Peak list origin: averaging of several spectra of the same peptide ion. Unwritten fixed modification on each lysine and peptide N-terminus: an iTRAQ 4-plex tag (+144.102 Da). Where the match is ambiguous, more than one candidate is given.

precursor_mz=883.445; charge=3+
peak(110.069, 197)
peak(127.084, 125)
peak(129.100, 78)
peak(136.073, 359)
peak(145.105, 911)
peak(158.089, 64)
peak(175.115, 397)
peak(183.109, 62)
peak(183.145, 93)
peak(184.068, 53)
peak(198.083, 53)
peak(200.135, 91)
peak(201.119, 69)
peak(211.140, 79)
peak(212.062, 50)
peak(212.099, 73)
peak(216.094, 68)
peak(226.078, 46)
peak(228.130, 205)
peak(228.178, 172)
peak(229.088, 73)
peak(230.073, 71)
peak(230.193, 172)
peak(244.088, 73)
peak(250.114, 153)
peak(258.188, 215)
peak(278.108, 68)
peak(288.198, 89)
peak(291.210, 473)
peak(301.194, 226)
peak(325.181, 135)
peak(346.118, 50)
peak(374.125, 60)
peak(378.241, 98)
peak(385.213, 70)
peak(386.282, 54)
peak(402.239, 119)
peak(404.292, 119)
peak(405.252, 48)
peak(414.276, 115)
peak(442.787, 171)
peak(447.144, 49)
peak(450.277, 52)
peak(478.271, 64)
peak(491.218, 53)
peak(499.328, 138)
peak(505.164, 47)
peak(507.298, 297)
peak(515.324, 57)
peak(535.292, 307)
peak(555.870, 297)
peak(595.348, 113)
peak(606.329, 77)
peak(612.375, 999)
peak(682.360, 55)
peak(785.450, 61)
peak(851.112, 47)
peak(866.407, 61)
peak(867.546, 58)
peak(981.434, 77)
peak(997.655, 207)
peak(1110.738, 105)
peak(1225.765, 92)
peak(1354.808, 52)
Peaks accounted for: imm Y = 136.073, cleaved tag = 145.105, y(1)-NH3 = 158.089, y(1) = 175.115, int PL-CO = 183.145, int NT-H2O = 198.083, int LN-CO = 200.135, int PL = 211.140, int NT = 216.094, int LN = 228.130, int DN = 230.073, a(1) = 230.193, int NY-CO = 250.114, b(1) = 258.188, int NY = 278.108, y(2) = 288.198, int PLN = 325.181, int TED = 346.118, y(3)-NH3 = 385.213, int IK = 386.282, y(3) = 402.239, y(6)++ = 442.787, y(7)++ = 499.328, a(3) = 507.298, y(4) = 515.324, b(3) = 535.292, y(8)++ = 555.870, y(5)-NH3 = 595.348, y(5) = 612.375, b(4) = 682.360, y(12)++ = 785.450, b(6)-H3PO4 = 866.407, y(6)-NH3 = 867.546, b(7)-H3PO4 = 981.434, y(7) = 997.655, y(8) = 1110.738, y(9) = 1225.765, y(10) = 1354.808
Match: INYFS(ph)DDNTEDIIKPLNLR
Certainty: high, 99%
Other possibilities: none close
Calculated monoisotopic mass: 2647.3138 Da | Residues whose order the peaks leave open: N2-Y3, S5-D7, N8-T9

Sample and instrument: organism=Plasmodium falciparum. Fragmentation: HCD.